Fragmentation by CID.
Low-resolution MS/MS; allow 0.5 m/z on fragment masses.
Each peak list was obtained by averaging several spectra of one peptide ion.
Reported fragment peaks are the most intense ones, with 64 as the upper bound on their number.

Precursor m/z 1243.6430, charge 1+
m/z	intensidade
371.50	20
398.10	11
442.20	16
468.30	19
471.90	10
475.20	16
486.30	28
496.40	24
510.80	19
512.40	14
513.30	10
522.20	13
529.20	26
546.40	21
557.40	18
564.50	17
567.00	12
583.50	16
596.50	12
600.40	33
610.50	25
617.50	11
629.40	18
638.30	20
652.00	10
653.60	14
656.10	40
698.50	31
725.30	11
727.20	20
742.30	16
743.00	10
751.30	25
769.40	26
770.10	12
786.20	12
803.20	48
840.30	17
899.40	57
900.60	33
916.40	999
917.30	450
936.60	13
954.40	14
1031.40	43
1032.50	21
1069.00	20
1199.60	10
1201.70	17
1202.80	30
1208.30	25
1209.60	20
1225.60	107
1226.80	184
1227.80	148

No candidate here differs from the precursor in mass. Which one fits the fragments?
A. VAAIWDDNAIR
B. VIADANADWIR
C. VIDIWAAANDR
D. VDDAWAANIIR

C = VIDIWAAANDR. Looking at matched b and y ions, we get 1 for A, 2 for B, 10 for C and 0 for D.

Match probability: 0.99
Fragment ions: 751.30 is b7-18, 916.40 is y8, 917.30 is y8 13C, 1225.60 is parent-18, 1226.80 is parent-17